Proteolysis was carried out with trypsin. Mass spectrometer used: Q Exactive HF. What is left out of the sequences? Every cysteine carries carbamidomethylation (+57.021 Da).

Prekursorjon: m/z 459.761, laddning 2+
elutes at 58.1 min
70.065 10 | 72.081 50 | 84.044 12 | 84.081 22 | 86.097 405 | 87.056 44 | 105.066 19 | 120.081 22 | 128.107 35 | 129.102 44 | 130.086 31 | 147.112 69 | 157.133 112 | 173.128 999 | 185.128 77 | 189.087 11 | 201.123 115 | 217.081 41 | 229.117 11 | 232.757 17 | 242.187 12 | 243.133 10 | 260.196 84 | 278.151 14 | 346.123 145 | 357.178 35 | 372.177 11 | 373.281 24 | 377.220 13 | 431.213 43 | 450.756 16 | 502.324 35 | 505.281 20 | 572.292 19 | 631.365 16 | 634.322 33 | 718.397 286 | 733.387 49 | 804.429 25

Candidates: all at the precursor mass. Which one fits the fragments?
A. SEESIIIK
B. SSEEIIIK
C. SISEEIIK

SISEEIIK, listed as C. The matched b and y ions number 5 for A, 3 for B and 7 for C.

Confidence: firm
Assigned peaks: 173.13 = a2; 86.10 = imm. L/I; 718.40 = y6; 346.12 = int SEE; 201.12 = b2; 260.20 = y2; 147.11 = y1; 129.10 = y1-H2O; 217.08 = int SE; 502.32 = y4; 130.09 = y1-NH3; 373.28 = y3; 84.08 = imm. K-NH3; 450.76 = parent-H2O++; 631.37 = y5; 242.19 = y2-H2O; 84.04 = imm. E-H2O; 189.09 = int SE-CO; 372.18 = int EEI; 243.13 = int EI
Another precursor seems to contribute: LAVEQVMK, charge 2, m/z 459.26; its peaks: 185.13 = b2; 278.15 = y2; 377.22 = y3; 505.28 = y4; 634.32 = y5; 733.39 = y6; 804.43 = y7